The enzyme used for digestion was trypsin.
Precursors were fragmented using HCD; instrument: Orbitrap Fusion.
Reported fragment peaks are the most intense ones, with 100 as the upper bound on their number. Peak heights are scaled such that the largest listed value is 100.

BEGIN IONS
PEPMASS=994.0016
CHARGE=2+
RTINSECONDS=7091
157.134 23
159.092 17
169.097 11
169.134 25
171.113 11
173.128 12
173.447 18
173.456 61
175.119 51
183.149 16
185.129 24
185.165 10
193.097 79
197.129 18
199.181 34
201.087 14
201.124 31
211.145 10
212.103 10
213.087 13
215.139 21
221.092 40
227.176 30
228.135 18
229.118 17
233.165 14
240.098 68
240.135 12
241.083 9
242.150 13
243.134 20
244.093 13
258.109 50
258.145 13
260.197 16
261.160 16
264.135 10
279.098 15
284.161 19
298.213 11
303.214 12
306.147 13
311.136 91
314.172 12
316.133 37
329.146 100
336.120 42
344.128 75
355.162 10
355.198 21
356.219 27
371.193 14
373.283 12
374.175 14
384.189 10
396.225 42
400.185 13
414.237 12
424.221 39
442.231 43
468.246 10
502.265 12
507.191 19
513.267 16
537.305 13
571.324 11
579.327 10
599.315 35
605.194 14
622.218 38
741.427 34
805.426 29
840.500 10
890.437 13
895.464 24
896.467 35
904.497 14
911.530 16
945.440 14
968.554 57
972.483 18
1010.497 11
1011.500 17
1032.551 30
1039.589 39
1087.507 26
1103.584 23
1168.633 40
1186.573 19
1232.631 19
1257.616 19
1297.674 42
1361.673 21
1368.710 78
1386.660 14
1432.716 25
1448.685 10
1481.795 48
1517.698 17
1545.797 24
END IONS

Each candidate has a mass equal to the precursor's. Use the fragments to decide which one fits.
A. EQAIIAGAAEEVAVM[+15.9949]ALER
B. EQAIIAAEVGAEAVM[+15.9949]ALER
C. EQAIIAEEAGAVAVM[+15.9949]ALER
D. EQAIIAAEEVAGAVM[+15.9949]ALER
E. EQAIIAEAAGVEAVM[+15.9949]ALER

Best fit: C
Matched fragment ions of the b and y series: 9 for A, 8 for B, 12 for C, 9 for D and 9 for E.

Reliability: 90%
Fragment ions:
- y1, 175.119
- y7, 805.426
- y8, 904.497
- y10, 1032.551
- y11, 1103.584
- y12, 1232.631
- y13, 1361.673
- y14, 1432.716
- y15, 1545.797
- b2, 258.109
- b3, 329.146
- b4, 442.231
- y5-CH4SO, 571.324
- y7-CH4SO, 741.427
- y8-CH4SO, 840.500
- y9-CH4SO, 911.530
- y10-CH4SO, 968.554
- y11-CH4SO, 1039.589
- y12-CH4SO, 1168.633
- y13-CH4SO, 1297.674
- y14-CH4SO, 1368.710
- y15-CH4SO, 1481.795
- b2-H2O, 240.098
- b2-NH3, 241.083
- b3-H2O, 311.136
- b4-H2O, 424.221
- b5-H2O, 537.305
- a4, 414.237
- internal GAV, 228.135
- internal AVA, 242.150
- internal AII, 298.213
- internal IAE, 314.172